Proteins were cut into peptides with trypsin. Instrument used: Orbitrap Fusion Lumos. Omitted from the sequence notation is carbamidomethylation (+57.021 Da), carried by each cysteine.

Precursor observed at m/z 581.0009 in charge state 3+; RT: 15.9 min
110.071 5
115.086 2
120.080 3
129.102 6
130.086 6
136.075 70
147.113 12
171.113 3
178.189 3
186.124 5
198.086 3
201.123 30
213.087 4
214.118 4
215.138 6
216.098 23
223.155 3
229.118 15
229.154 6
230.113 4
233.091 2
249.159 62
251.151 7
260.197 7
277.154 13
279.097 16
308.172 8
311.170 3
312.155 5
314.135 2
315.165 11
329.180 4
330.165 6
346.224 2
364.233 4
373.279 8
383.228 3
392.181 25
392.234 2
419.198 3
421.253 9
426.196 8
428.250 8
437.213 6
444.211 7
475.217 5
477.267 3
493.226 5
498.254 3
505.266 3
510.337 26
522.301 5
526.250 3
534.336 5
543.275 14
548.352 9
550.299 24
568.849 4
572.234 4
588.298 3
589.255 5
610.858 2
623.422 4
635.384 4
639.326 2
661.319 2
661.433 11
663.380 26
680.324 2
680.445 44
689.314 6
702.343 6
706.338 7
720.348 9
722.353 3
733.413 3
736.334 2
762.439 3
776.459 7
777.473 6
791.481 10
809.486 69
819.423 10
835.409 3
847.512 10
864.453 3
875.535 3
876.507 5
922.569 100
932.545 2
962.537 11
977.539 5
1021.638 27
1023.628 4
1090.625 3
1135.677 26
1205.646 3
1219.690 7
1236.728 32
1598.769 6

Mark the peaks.
y1 +K	147.11
y2 +I	260.20
y3 +L	373.28
y4 +H	510.34
y5 +I	623.42
y6 +G	680.45
y7 +E	809.49
y8 +L	922.57
y9 +V	1021.64
y10 +N	1135.68
y11 +T	1236.73
b2 +IY	277.15
b3 +D	392.18
b4 +I	505.27
b6 +TN	720.35
b7 +V	819.42
y1-H2O	129.10
y1-NH3	130.09
y7-H2O	791.48
y11-NH3	1219.69
b5-H2O	588.30
b6-H2O	702.34
a2	249.16
a4	477.27
internal GI	171.11
internal NV-CO	186.12
internal TN-H2O	198.09
internal DI-CO	201.12
internal NV	214.12
internal IT	215.14
internal TN	216.10
internal IH-CO	223.16
internal DI	229.12
internal IH	251.15
internal YD	279.10
internal GIH	308.17
internal ITN-H2O	311.17
internal DIT-H2O	312.16
internal TNV	315.17
internal ITN	329.18
internal DIT	330.17
internal IHL	364.23
internal GIHL	421.25
internal ITNV	428.25
internal EGIH	437.21
internal DITN	444.21
internal YDIT	493.23
immonium H	110.07
immonium Y	136.08

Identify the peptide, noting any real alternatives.
#1 IYDITNVLEGIHLIK (prob. 99%)

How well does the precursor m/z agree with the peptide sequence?
The calculated m/z comes out at 581.0013, for an error of -0.7 ppm.

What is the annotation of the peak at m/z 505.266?
Ion: b4. m/z: 505.266. Corresponds to the first 4 residues (IYDI), charge 1+.

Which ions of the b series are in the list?
b2, b3, b4, b6 and b7.

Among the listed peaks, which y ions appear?
y1, y2, y3, y4, y5, y6, y7, y8, y9, y10 and y11.